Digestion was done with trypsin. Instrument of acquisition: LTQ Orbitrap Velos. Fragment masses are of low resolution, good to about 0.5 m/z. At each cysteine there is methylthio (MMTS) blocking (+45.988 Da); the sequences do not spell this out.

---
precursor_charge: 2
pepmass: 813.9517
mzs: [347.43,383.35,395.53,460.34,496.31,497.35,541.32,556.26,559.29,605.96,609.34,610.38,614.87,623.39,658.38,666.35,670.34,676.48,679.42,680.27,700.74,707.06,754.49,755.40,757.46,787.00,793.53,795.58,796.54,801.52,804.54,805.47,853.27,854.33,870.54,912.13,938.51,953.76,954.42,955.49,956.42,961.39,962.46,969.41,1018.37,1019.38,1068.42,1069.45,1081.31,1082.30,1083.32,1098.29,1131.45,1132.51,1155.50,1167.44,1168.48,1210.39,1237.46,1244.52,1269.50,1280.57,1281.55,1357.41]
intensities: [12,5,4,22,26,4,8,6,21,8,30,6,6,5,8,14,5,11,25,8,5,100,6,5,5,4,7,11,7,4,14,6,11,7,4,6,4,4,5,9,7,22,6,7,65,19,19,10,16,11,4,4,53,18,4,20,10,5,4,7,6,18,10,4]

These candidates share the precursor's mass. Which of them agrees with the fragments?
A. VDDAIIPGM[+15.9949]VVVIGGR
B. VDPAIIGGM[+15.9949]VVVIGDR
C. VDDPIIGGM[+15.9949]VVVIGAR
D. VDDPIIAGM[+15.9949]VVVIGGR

Option B. Matches among the b and y ions: 1 for A, 19 for B, 2 for C and 1 for D.

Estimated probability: 0.99
Labelled peaks:
y4 460.34
y5 559.29
y6 658.38
y7 757.46
y9 961.39
y10 1018.37
y11 1131.45
y12 1244.52
y14^2 707.06
b5 496.31
b6 609.34
b7 666.35
b9 870.54
b10 969.41
b11 1068.42
b12 1167.44
b13 1280.57
y5-H2O 541.32
b5 iso1 497.35
b6 iso1 610.38
y9 iso1 962.46
y10 iso1 1019.38
b11 iso1 1069.45
y11 iso1 1132.51
b12 iso1 1168.48
b13 iso1 1281.55